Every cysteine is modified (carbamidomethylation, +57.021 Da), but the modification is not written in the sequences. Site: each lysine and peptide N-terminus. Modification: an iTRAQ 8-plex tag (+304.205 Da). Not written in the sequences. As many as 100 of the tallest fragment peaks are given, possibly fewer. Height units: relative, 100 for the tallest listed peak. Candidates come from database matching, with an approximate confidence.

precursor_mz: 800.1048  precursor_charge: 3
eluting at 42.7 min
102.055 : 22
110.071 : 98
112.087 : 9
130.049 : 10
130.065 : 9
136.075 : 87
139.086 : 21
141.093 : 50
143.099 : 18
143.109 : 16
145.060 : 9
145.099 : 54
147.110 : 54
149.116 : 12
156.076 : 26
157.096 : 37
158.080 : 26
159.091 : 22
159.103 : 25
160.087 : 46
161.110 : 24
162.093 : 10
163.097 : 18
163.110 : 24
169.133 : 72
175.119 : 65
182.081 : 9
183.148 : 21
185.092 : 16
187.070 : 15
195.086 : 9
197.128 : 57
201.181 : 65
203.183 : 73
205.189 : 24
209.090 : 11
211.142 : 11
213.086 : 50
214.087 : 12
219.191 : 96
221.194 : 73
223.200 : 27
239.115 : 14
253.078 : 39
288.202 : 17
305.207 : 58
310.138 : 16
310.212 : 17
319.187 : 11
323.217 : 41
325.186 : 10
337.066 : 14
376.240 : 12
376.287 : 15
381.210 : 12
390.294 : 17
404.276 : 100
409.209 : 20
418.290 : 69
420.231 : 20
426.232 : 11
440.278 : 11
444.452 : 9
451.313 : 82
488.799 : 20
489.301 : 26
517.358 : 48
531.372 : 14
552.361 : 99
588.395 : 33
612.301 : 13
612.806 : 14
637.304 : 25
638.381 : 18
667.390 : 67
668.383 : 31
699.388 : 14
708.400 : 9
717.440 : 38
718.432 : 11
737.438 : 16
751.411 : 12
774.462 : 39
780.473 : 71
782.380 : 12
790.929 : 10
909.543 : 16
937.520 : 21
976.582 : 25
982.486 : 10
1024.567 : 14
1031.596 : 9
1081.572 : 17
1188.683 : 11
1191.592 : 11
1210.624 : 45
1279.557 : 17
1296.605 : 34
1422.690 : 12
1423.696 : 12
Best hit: VLAEGYSGEPDPVLN[Deamidated]TK
Reliability: 0.99
Alternative assignments: none
Chemical formula: C93[13C]14H172N24[15N]2O35 | Intensity explained: 32% | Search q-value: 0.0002 | Source protein: Tyrosine--tRNA ligase (C7M84_002630, A0A3R7MJV2) | Position in protein: 915-931 | Observed mass: 2397.293 Da | Order not shown by the fragments: P10-D11
Fragment matches: 404.276: b1, 552.361: y2, 136.075: Y immonium, 451.313: y1, 780.473: y4, 667.390: y3, 517.358: b2, 1210.624: b9, 774.462: b5, 717.440: b4, 588.395: b3, 976.582: y6, 102.055: E immonium, 937.520: b6, 488.799: y6^2+, 310.212: int(PVL), 1081.572: b8, 310.138: int(PDP), 376.287: a1, 1024.567: b7, 1423.696: b11 iso1, 1422.690: b11, 1188.683: y8, 440.278: y5^2+, 325.186: y3-H2O^2+

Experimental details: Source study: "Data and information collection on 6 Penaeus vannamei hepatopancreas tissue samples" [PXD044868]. Organism: Penaeus vannamei. Recorded for this sample: material: hepatopancreas; treatment: white spot syndrome virus infection; time: 12 h post infection. Enzyme used for proteolysis: trypsin. Instrument = Q Exactive HF.